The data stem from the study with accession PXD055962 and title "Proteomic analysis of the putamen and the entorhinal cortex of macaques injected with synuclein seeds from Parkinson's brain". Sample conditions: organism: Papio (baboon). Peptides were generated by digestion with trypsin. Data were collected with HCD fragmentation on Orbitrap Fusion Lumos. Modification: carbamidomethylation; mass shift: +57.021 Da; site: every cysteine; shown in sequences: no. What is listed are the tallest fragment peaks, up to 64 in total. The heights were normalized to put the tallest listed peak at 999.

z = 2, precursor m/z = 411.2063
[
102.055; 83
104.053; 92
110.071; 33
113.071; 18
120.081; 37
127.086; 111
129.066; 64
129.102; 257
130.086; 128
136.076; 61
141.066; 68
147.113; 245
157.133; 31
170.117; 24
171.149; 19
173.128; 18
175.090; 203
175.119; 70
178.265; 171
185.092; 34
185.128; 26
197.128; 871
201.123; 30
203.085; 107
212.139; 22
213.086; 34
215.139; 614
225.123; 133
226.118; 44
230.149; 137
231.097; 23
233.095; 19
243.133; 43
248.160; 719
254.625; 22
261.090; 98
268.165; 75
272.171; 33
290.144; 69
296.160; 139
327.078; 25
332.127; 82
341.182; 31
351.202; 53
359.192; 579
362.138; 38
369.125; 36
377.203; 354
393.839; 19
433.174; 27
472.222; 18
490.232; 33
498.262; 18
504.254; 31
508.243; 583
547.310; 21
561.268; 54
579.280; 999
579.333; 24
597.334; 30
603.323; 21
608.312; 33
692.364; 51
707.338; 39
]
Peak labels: 147.113 y1 +K, 248.160 y2 +T, 377.203 y3 +E, 508.243 y4 +M, 254.625 y4++, 579.280 y5 +A, 290.144 y5++, 692.364 y6 +L, 243.133 b2 +EL, 129.102 y1-H2O, 130.086 y1-NH3, 230.149 y2-H2O, 359.192 y3-H2O, 490.232 y4-H2O, 561.268 y5-H2O, 225.123 b2-H2O, 296.160 b3-H2O, 102.055 a1, 215.139 a2, 157.133 internal LA-CO, 175.090 internal AM-CO, 185.128 internal LA, 203.085 internal AM, 213.086 internal ET-H2O, 231.097 internal ET, 233.095 internal ME-CO, 261.090 internal ME, 332.127 internal AME, 362.138 internal MET, 433.174 internal AMET, 104.053 M immonium
Top candidate: ELAMETK 99%
Precursor mass error: -2.4 ppm
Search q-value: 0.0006
Protein match: Vesicle-fusing ATPase (NSF, A0A2I3NC04)
Neutral mass: 820.398 Da